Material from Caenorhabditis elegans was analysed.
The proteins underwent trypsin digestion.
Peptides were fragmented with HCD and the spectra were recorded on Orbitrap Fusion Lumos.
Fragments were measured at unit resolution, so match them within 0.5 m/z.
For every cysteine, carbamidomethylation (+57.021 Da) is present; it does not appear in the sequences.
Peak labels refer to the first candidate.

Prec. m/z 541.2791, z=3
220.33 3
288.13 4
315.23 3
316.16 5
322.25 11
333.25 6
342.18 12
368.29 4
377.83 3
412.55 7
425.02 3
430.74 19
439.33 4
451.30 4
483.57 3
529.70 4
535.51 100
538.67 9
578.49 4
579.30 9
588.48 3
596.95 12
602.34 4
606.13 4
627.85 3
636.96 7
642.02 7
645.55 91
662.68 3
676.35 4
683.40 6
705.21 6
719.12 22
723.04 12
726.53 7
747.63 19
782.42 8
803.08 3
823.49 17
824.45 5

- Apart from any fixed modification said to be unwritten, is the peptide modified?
  No modification to report.

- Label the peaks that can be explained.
  322.25: y2 +FR
451.30: y3 +E
579.30: y4 +Q
726.53: y5 +F
823.49: y6 +P
596.95: y9^2 +NRV
645.55: y10^2 +P
430.74: y10^3
719.12: y11^2 +F
747.63: y12^2 +G
333.25: b3 +QGF
315.23: b3-H2O
316.16: b3-NH3
683.40: b6-NH3
782.42: b7-NH3
535.51: precursor-H2O^3
824.45: y6 iso1

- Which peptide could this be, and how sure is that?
  1) QGFPNRVPFQEFR	0.99